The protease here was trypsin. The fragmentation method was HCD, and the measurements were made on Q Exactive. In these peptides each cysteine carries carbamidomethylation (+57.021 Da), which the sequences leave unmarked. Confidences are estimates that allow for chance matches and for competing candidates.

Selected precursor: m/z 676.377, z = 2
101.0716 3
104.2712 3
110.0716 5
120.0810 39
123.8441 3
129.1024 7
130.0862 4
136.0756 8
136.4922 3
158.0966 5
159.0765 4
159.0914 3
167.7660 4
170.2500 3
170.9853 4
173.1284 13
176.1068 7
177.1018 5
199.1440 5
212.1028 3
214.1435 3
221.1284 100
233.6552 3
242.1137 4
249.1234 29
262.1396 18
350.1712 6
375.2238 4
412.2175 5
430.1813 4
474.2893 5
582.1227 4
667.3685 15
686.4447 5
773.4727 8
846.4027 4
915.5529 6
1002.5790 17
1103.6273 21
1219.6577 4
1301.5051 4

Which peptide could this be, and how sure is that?
TFTSAASLVVLDK
Confidence in the match: 99%

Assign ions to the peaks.
a2+ at 221.1284; imm. F at 120.0810; b2+ at 249.1234; y11+ at 1103.6273; y2+ at 262.1396; y10+ at 1002.5790; precursor-H2O++ at 667.3685; y7+ at 773.4727; y1-H2O+ at 129.1024; y9+ at 915.5529; b3+ at 350.1712; y4+ at 474.2893; y6+ at 686.4447; internal-VV at 199.1440; y3+ at 375.2238; internal-SA at 159.0765; y1-NH3+ at 130.0862

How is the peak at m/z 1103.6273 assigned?
Ion y11+ is the peak at m/z 1103.6273: the last 11 residues (TSAASLVVLDK), charge 1+.